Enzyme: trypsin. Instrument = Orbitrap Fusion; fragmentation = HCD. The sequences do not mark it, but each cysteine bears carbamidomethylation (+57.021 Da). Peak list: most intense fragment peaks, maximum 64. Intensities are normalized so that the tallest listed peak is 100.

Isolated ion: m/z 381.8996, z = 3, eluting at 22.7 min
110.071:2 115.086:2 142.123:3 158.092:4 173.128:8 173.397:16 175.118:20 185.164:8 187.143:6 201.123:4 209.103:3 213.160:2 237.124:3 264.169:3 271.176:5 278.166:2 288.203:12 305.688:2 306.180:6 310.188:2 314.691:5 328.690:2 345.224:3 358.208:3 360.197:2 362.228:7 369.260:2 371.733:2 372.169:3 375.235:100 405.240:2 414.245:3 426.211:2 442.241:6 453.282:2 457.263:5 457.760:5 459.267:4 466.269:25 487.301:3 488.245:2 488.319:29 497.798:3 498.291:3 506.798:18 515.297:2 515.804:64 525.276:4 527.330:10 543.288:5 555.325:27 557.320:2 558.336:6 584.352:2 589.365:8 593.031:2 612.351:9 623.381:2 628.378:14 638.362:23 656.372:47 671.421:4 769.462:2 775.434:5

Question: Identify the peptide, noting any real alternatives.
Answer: LVRGETLSLR - high, 99%

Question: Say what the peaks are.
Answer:
mz,ion
375.235,y3
515.804,y9^2
656.372,b6
488.319,y4
555.325,b5
466.269,y8^2
638.362,b6-H2O
175.118,y1
506.798,y9-H2O^2
628.378,a6
288.203,y2
527.330,a5
589.365,y5
173.128,LS-CO internal
185.164,a2
442.241,VRGE internal
457.760,y8-NH3^2
271.176,y2-NH3
457.263,y8-H2O^2
775.434,y7
201.123,LS internal
158.092,y1-NH3
358.208,y3-NH3
278.166,b5^2
769.462,b7
369.260,b3
328.690,b6^2
213.160,b2

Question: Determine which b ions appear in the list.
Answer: b2, b3, b5, b6 and b7.